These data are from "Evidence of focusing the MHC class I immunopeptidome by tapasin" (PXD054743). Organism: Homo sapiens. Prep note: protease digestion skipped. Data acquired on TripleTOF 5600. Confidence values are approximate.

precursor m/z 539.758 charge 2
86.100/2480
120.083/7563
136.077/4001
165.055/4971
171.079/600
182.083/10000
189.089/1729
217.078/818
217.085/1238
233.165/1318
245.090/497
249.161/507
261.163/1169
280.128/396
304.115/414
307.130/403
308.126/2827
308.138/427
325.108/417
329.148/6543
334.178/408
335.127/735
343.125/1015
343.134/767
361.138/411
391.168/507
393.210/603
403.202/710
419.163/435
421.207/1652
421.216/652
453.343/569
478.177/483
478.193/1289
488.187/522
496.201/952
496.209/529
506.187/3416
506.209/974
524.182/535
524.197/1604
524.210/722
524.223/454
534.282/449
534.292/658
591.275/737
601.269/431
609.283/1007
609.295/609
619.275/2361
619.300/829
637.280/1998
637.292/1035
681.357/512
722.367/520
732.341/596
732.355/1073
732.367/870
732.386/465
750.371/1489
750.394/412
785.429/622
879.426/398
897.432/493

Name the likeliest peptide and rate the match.
SESGYILFY
Confidence in the match: 99%

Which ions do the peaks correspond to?
182.083: y1 +Y
329.148: y2 +F
217.085: b2 +SE
304.115: b3 +S
361.138: b4 +G
524.197: b5 +Y
637.280: b6 +I
750.371: b7 +L
897.432: b8 +F
343.125: b4-H2O
506.187: b5-H2O
619.275: b6-H2O
732.355: b7-H2O
879.426: b8-H2O
189.089: a2
496.209: a5
233.165: internal LF-CO
261.163: internal LF
308.126: internal SGY
334.178: internal GYI
421.207: internal SGYI
120.083: F immonium
136.077: Y immonium